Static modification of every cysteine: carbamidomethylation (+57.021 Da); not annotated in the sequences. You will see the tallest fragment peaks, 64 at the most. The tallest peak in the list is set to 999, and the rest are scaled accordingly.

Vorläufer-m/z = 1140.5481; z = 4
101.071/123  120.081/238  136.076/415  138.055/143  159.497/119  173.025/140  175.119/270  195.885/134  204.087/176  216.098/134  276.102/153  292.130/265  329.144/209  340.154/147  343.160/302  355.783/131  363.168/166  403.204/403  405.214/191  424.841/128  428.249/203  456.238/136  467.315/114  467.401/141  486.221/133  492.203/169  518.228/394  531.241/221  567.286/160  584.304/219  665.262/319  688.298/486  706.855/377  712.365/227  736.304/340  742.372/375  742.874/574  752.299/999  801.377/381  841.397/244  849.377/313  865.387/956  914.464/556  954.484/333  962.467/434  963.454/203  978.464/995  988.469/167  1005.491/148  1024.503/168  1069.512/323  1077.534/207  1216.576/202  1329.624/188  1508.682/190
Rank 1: LDNLQQEIDFLTALYQAELSQM[Oxidation]QTQISETNVILSM[Oxidation]DNNR
Chance of being right: 90%
PTMs: oxidation on M22 and oxidation on M35 | Chemical formula: C193H312N52O71S2 | Theoretical neutral mass: 4558.1843 Da | Precursor mass error: -4.6 ppm | Matched intensity: 68% | From protein: Keratin, type II cytoskeletal 1 (KRT1, P04264) | Residues: 305-343 | Precursor neutral mass: 4558.163 Da | Order not shown by the fragments: L1-N3, L11-I26, S27-N30
What each peak is: immonium Q 101.071, immonium F 120.081, immonium Y 136.076, y1 175.119, SQ internal 216.098, QM[Oxidation] internal 276.102, YQ internal 292.130, QAE internal 329.144, b3 343.160, YQA internal 363.168, y3 403.204, LYQ internal 405.214, a4 428.249, b4 456.238, QEID internal 486.221, y4 518.228, b5-NH3 567.286, b5 584.304, y5 665.262, y6-CH4SO 688.298, b6 712.365, y6 752.299, y7-CH4SO 801.377, b7 841.397, y7 865.387, y8-CH4SO 914.464, b8 954.484, y8 978.464, b9 1069.512, y9 1077.534, b10 1216.576, y13 1508.682

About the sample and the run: The study covers Mus musculus and Rattus norvegicus. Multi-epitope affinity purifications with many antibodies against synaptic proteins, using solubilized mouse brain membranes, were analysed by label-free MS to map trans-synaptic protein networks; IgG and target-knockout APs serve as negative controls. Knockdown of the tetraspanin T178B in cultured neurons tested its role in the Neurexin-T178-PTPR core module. Digestion was done with trypsin.